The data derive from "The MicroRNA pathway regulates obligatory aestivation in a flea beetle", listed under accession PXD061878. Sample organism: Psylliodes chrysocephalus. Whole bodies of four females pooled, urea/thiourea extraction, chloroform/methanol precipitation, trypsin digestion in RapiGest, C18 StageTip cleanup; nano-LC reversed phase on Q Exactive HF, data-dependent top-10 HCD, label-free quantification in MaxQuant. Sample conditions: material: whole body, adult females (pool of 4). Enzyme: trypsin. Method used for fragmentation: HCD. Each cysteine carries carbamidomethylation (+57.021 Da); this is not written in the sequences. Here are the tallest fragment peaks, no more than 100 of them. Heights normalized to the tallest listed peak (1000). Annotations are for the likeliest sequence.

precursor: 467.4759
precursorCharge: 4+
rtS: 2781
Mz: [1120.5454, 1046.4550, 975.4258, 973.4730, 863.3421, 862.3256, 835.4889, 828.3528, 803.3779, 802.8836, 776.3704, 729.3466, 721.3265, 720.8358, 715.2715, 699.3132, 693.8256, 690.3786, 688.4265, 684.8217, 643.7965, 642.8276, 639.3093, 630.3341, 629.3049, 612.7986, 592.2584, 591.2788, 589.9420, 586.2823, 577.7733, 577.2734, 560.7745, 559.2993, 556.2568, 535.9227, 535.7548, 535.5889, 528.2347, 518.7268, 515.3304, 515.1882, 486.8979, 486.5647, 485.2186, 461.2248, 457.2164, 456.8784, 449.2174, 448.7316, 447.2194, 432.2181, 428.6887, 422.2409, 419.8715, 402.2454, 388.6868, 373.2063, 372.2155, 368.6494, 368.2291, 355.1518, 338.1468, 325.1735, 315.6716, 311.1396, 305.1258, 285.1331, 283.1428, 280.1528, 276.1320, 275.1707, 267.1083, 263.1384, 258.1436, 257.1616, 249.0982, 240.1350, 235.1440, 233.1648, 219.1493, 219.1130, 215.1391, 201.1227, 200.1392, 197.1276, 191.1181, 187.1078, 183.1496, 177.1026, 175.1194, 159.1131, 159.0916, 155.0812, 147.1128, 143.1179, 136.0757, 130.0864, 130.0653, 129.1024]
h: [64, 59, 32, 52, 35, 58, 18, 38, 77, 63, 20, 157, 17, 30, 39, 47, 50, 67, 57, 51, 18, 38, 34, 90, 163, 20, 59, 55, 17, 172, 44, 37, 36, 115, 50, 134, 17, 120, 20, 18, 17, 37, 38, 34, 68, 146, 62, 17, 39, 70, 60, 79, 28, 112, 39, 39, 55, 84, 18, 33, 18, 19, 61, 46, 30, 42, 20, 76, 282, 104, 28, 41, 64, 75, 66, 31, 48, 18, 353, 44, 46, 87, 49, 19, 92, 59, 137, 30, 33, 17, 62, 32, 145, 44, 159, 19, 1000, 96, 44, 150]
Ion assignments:
| m/z | ion |
|---|---|
| 147.1128 | y1+ +K |
| 275.1707 | y2+ +Q |
| 422.2409 | y3+ +F |
| 559.2993 | y4+ +H |
| 280.1528 | y4++ |
| 630.3341 | y5+ +A |
| 315.6716 | y5++ |
| 372.2155 | y6++ +L |
| 973.4730 | y8+ +DD |
| 1120.5454 | y9+ +F |
| 560.7745 | y9++ |
| 629.3049 | y10++ +H |
| 419.8715 | y10+++ |
| 693.8256 | y11++ +E |
| 729.3466 | y12++ +A |
| 486.5647 | y12+++ |
| 802.8836 | y13++ +F |
| 535.5889 | y13+++ |
| 589.9420 | y14+++ +Y |
| 263.1384 | b2+ +VY |
| 129.1024 | y1-H2O+ |
| 130.0864 | y1-NH3+ |
| 257.1616 | y2-H2O+ |
| 258.1436 | y2-NH3+ |
| 684.8217 | y11-H2O++ |
| 720.8358 | y12-NH3++ |
| 235.1440 | a2+ |
| 191.1181 | int. FA-CO |
| 219.1130 | int. FA |
| 249.0982 | int. EH-H2O |
| 267.1083 | int. EH |
| 276.1320 | int. FQ |
| 283.1428 | int. YF-CO |
| 285.1331 | int. HF |
| 311.1396 | int. YF |
| 338.1468 | int. AEH |
| 515.1882 | int. HFDD |
| 136.0757 | imm Y |
| 486.8979 | y12+++ iso1 |
| 535.9227 | y13+++ iso1 |
| 803.3779 | y13++ iso1 |
Best match: VYFAEHFDDLAHFQK
ID confidence: secure
Mods: none
Precursor mass error: +0.4 ppm
Matched intensity: 62%
Bond coverage: 13 of 14
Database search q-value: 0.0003
Source protein: Calnexin (PSYICH_LOCUS1713, A0A9P0CJI2)
Location: 53-67
Protein's organism: Psylliodes chrysocephalus
Neutral mass: 1865.874 Da
Order not fixed by the main ion series: none